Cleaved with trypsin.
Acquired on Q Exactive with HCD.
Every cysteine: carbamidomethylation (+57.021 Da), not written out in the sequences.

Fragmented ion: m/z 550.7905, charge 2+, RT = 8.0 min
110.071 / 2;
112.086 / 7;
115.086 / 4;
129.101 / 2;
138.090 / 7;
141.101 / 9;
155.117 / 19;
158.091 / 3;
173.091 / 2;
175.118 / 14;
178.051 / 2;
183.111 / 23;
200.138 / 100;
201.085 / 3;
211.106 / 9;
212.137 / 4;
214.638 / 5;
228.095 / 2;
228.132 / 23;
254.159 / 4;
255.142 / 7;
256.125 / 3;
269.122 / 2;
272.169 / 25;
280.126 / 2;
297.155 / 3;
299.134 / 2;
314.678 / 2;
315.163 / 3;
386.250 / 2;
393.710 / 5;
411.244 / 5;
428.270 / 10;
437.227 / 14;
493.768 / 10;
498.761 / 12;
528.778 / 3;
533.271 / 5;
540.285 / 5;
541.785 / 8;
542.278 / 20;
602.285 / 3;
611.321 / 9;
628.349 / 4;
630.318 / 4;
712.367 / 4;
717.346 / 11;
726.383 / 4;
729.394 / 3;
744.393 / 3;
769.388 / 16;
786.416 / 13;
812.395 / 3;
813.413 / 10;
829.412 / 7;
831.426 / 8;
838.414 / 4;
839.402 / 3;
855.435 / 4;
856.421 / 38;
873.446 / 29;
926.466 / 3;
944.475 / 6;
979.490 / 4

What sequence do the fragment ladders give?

Precursor neutral mass is 1099.566 Da (m/z 550.7905, charge state 2+).

Series: y; read from: C-terminus; start: water plus a proton (19.018):
y1 175.118: +156.100 = R
y2 272.169: +97.051 = P
y3 428.270: +156.101 = R
y5 628.349: +200.079 = a gap that fits A + E (order open)
y6 729.394: +101.045 = T
y7 786.416: +57.022 = G
y8 873.446: +87.030 = S
The whole peptide (MH+) lies 227.13 above the last y ion, matching a gap that fits A + R, or L/I + N, or Q + V (order open)

From the N-terminus, the b series, with one proton (1.007) as its origin:
b2 228.132: +227.125 = a gap that fits A + R, or L/I + N, or Q + V (order open)
b3 315.163: +87.031 = S
b(n) 829.412: +514.249 = residues left unassigned
b(n) 926.466: +97.054 = P
Going from the last b ion to the whole peptide (MH+ minus water): 156.10 = R

So far the sequence reads <gap 227.125>SGT<gap 200.079>RPR, with masses in place of the unread parts.

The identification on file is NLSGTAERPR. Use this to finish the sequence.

227.125 Da is NL, whose residues add up to 227.127.
200.079 Da is AE, whose residues add up to 200.080.
Total: 1099.573 Da calculated, 1099.566 Da from the precursor.

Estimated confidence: 99%
Assignments: y1 = 175.118; y2 = 272.169; y3 = 428.270; y5 = 628.349; y5++ = 314.678; y6 = 729.394; y7 = 786.416; y7++ = 393.710; y8 = 873.446; y8++ = 437.227; y9++ = 493.768; b2 = 228.132; b3 = 315.163; b8 = 829.412; b9 = 926.466; y1-NH3 = 158.091; y2-H2O = 254.159; y2-NH3 = 255.142; y3-NH3 = 411.244; y4-NH3 = 540.285; y5-NH3 = 611.321; y6-NH3 = 712.367; y7-NH3 = 769.388; y8-H2O = 855.435; y8-NH3 = 856.421; b2-NH3 = 211.106; b3-H2O = 297.155; a2 = 200.138; precursor-H2O++ = 541.785; precursor-NH3++ = 542.278; int(TA) = 173.091; int(AE) = 201.085; Imm-R-NH3 = 112.086